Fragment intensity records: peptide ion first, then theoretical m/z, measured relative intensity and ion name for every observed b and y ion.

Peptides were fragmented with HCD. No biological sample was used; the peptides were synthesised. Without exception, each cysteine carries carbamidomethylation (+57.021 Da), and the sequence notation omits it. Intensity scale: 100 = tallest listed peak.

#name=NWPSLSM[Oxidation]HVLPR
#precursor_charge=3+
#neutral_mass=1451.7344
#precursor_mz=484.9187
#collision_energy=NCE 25
peak_mz,INTENSITY,annotation
576.813,100,y10^2
621.383,17,y5
301.130,9,b2
484.324,9,y4
528.287,6,y9^2
272.172,4,y2
385.256,4,y3
428.229,2,y7^2
855.451,2,y7
175.119,2,y1
1055.567,1,y9
968.535,1,y8
384.713,1,y6^2
311.195,1,y5^2

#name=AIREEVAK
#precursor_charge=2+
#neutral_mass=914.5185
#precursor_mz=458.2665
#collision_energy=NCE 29
peak_mz,INTENSITY,annotation
769.420,100,b7
698.383,91,b6
147.113,87,y1
599.315,82,b5
218.150,48,y2
317.218,10,y3
470.272,3,b4
731.405,3,y6
341.230,3,b3
300.161,2,b5^2
185.128,2,b2

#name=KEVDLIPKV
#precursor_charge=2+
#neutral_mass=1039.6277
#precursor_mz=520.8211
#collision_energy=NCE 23
peak_mz,INTENSITY,annotation
698.408,100,b6
343.234,81,y3
912.540,25,y8
783.497,15,y7
472.240,10,b4
585.324,10,b5
569.402,9,y5
795.461,6,b7
246.181,6,y2
462.282,5,b8^2
456.318,5,y4
684.429,5,y6
357.213,4,b3
118.086,3,y1
923.556,3,b8
258.145,2,b2

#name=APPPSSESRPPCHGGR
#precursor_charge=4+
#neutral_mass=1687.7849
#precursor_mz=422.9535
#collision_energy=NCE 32
peak_mz,INTENSITY,annotation
712.328,100,y13^2
663.802,74,y12^2
507.572,43,y14^3
620.286,36,y11^2
475.221,35,y13^3
512.249,18,y9^2
169.097,17,b2
780.357,12,y7
289.162,10,y3
576.770,7,y10^2
175.119,6,y1
341.835,5,y9^3
390.682,5,y7^2
426.221,3,y4

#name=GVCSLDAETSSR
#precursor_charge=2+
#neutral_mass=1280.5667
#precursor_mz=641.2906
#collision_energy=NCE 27
peak_mz,INTENSITY,annotation
765.337,100,y7
563.246,84,y10^2
965.453,62,y9
650.310,42,y6
878.421,40,y8
317.128,33,b3
579.273,26,y5
1125.484,26,y10
450.231,25,y4
157.097,16,b2
349.183,11,y3
404.160,7,b4
517.244,5,b5
262.151,5,y2
175.119,3,y1
703.308,2,b7
1107.462,1,b11
612.780,1,y11^2
832.351,1,b8
439.714,1,y8^2
933.398,1,b9

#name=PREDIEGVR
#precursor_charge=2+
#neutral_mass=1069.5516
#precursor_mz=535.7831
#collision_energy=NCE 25
peak_mz,INTENSITY,annotation
498.231,100,b4
573.336,94,y5
740.357,80,b6
331.209,75,y3
175.119,66,y1
896.447,58,b8
817.405,27,y7
254.161,23,b2
797.379,13,b7
688.362,10,y6
487.257,9,y8^2
383.204,9,b3

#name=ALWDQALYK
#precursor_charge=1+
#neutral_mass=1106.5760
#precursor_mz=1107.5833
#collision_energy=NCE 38
peak_mz,INTENSITY,annotation
310.176,100,y2
185.128,67,b2
614.293,60,b5
147.113,57,y1
371.208,41,b3
685.330,39,b6
486.235,38,b4

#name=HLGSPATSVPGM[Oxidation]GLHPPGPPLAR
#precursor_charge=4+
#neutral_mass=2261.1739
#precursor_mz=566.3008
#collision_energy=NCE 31
peak_mz,INTENSITY,annotation
706.877,100,y14^2
471.587,36,y14^3
804.473,34,y8
751.373,17,b8
402.740,13,y8^2
246.632,11,b5^2
563.294,11,b6
658.351,9,y13^2
395.204,7,b4
282.150,7,b6^2
664.341,6,b7
850.442,5,b9
850.451,5,y17^2
941.532,5,y9
251.150,4,b2
175.119,4,y1
376.190,3,b8^2
629.840,3,y12^2
756.411,2,y15^2
471.269,2,y9^2
332.674,2,b7^2
799.927,2,y16^2
556.322,2,y11^2
553.346,1,y5
635.321,1,b20^3
308.172,1,b3
504.610,1,y15^3
671.351,1,y21^3
354.214,1,y7^2

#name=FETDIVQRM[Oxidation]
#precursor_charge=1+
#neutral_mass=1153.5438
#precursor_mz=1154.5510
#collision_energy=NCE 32
peak_mz,INTENSITY,annotation
493.193,100,b4
989.505,88,b8
662.365,87,y5
606.277,83,b5
705.345,54,b6
277.118,31,b2
878.440,26,y7
833.404,19,b7
549.281,15,y4

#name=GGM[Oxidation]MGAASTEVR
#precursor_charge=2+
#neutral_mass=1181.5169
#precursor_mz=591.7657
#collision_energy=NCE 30
peak_mz,INTENSITY,annotation
790.405,100,y8
662.347,63,y6
591.310,46,y5
262.086,39,b3
733.384,28,y7
921.446,22,y9
274.187,18,y2
393.126,13,b4
504.278,12,y4
534.744,10,y10^2
175.119,9,y1
521.185,7,b6
403.230,5,y3
450.148,5,b5
592.222,2,b7
115.050,1,b2
679.254,1,b8
563.255,1,y11^2
461.227,1,y9^2
1068.481,1,y10
331.677,1,y6^2

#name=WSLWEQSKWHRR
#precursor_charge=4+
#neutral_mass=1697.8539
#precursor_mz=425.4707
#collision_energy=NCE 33
peak_mz,INTENSITY,annotation
656.837,100,y9^2
563.797,75,y8^2
499.276,44,y7^2
175.119,35,y1
435.246,34,y6^2
327.683,7,y4^2
391.730,7,y5^2
387.203,5,b3
234.643,4,y3^2
713.379,4,y10^2
438.227,3,y9^3
654.358,3,y4
274.119,2,b2

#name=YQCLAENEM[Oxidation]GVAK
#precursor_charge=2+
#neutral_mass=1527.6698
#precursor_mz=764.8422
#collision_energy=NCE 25
peak_mz,INTENSITY,annotation
764.361,100,y7
1237.555,26,y11
292.129,23,b2
964.440,23,y9
893.403,13,y8
452.160,12,b3
1077.525,11,y10
619.281,9,y11^2
218.150,6,y2
565.244,4,b4
636.281,3,b5
683.310,3,y12^2
374.240,2,y4
147.113,2,y1
521.275,2,y5
1311.534,2,b11
650.318,2,y6
1382.572,1,b12

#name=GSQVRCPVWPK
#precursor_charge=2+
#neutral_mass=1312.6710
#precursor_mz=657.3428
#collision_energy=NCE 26
peak_mz,INTENSITY,annotation
1070.520,100,b9
244.166,96,y2
884.441,39,b8
430.245,20,y3
535.764,12,b9^2
147.113,9,y1
584.290,5,b10^2
442.724,2,b8^2
786.397,2,y6
528.289,2,b5
942.498,2,y7

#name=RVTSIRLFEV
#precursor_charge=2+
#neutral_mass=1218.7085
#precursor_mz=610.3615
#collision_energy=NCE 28
peak_mz,INTENSITY,annotation
551.822,100,b9^2
1063.615,41,y9
357.224,36,b3
964.546,31,y8
413.767,12,b7^2
487.301,11,b8^2
557.341,10,b5
118.086,6,y1
863.499,6,y7
247.129,6,y2
394.197,5,y3
776.466,5,y6
444.257,5,b4
256.177,4,b2